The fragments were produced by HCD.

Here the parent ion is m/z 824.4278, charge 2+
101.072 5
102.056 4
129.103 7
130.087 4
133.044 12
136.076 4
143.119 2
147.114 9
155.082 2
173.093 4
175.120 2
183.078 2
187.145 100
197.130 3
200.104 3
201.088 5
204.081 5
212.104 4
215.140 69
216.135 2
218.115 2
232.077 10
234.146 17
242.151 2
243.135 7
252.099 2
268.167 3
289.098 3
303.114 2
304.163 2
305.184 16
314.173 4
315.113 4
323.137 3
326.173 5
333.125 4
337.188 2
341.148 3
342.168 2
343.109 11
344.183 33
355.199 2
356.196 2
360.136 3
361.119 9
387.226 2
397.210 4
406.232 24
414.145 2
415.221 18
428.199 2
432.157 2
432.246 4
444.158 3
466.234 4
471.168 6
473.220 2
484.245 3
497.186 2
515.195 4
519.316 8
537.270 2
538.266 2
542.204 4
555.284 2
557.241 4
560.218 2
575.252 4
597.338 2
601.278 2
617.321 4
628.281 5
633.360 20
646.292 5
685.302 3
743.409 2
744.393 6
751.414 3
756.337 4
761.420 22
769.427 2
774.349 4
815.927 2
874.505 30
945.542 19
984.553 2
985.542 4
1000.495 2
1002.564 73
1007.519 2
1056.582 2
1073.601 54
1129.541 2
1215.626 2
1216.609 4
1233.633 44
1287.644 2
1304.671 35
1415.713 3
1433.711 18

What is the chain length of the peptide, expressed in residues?
Peptide length = 16 residues.

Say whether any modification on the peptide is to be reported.
Yes (carbamidomethylation on C5).

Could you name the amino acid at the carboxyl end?
Lysine (K)

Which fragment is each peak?
Imm-Q = 101.07, Imm-E = 102.06, y1-H2O = 129.10, y1-NH3 = 130.09, Imm-C(cam) = 133.04, y1 = 147.11, int. TA-H2O = 155.08, int. TA = 173.09, int. EA-H2O = 183.08, a2 = 187.15, b2-H2O = 197.13, int. AGA = 200.10, int. EA = 201.09, int. AC(+57.02)-CO = 204.08, b2 = 215.14, y2-H2O = 216.14, int. AC(+57.02) = 232.08, y2 = 234.15, int. LQ = 242.15, int. LE = 243.14, int. C(+57.02)AG = 289.10, int. AC(+57.02)A = 303.11, y3 = 305.18, int. LEA = 314.17, b3-H2O = 326.17, int. EAC(+57.02)-H2O = 343.11, b3 = 344.18, int. LQN = 356.20, int. AC(+57.02)AG = 360.14, int. EAC(+57.02) = 361.12, a4 = 387.23, b4-H2O = 397.21, y4 = 406.23, b4 = 415.22, int. EAC(+57.02)A = 432.16, y5 = 519.32, b5-H2O = 557.24, b5 = 575.25, y12++ = 617.32, b6-H2O = 628.28, y6 = 633.36, b6 = 646.29, b7-H2O = 685.30, y7-H2O = 743.41, y7-NH3 = 744.39, b8-H2O = 756.34, y7 = 761.42, b8 = 774.35, y8 = 874.51, y9 = 945.54, y10-H2O = 984.55, y10-NH3 = 985.54, y10 = 1002.56, y11-NH3 = 1056.58, y11 = 1073.60, b11 = 1129.54, y12-H2O = 1215.63, y12-NH3 = 1216.61, y12 = 1233.63, y13-NH3 = 1287.64, y13 = 1304.67, y14-H2O = 1415.71, y14 = 1433.71

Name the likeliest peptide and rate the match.
1. TLEAC(+57.02)AGALQNLTASK - 0.99

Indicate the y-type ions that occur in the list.
y1, y2, y3, y4, y5, y6, y7, y8, y9, y10, y11, y12, y13 and y14.

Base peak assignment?
m/z: 187.145 | Ion: a2 | Description: the first 2 residues (TL), charge 1+, minus CO

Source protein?
Plakophilin-1 (PKP1, Q13835), residues 564 to 579.